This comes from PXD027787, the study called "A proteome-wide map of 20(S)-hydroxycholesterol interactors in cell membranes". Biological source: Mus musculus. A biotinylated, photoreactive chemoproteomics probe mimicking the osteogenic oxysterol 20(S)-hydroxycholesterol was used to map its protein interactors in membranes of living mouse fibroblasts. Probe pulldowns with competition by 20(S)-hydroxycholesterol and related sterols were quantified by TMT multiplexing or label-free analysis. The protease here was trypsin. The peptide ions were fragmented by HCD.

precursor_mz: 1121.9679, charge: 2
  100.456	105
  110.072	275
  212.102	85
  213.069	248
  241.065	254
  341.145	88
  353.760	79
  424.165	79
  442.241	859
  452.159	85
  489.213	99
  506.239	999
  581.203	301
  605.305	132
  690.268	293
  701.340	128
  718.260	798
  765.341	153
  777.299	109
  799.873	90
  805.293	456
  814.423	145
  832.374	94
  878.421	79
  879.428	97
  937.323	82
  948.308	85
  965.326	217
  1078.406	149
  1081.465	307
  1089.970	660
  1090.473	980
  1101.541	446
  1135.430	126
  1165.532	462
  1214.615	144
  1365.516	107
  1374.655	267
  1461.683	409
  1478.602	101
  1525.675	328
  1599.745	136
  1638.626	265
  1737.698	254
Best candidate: C[+39.9949]PPNEHSC[+57.0215]LGTELC[+57.0215]VPM[+15.9949]SR (75%)
Fragment assignments: 506.24 [y4] | 1090.47 [precursor-64^2+ M+1] | 442.24 [y4-64] | 718.26 [b6] | 1089.97 [precursor-64^2+] | 1165.53 [y10] | 805.29 [b7] | 1101.54 [y10-64] | 1461.68 [y13-64] | 1525.68 [y13] | 581.20 [b5] | 690.27 [a6] | 110.07 [imm(H)] | 1374.66 [y12-64] | 1638.63 [b14] | 241.07 [b2] | 1737.70 [b15] | 213.07 [a2] | 965.33 [b8] | 765.34 [y6] | 1078.41 [b9] | 814.42 [y7-64] | 1214.62 [y11-64] | 605.31 [y5] | 701.34 [y6-64] | 1135.43 [b10] | 777.30 [a7] | 1365.52 [b12] | 1478.60 [b13] | 489.21 [y4-17] | 341.15 [internal PNE] | 212.10 [internal PN] | 452.16 [b4] | 937.32 [a8] | 424.17 [a4] | 878.42 [y7]